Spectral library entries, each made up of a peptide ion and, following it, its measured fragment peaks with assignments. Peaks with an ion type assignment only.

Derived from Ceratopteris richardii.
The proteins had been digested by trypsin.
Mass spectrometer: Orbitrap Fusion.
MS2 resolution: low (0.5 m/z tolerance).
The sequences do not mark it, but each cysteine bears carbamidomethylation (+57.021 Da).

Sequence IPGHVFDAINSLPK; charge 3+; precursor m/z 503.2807
244.23	457 (y2)
383.77	592 (b7^2+)
419.34	831 (b8^2+)
444.30	474 (y4)
465.80	2250 (y13^3+)
475.87	1270 (b9^2+)
558.36	3096 (y5)
559.40	1000 (y5 13C)
576.41	300 (b11^2+)
632.93	293 (b12^2+)
649.53	1033 (y12^2+)
671.41	791 (y6)
698.07	10000 (y13^2+)
742.42	447 (y7)
743.48	208 (y7 13C)
766.37	290 (b7)
837.41	1493 (b8)
838.41	801 (b8 13C)
857.47	565 (y8)
858.52	230 (y8 13C)
950.55	282 (b9)
Confidence: confident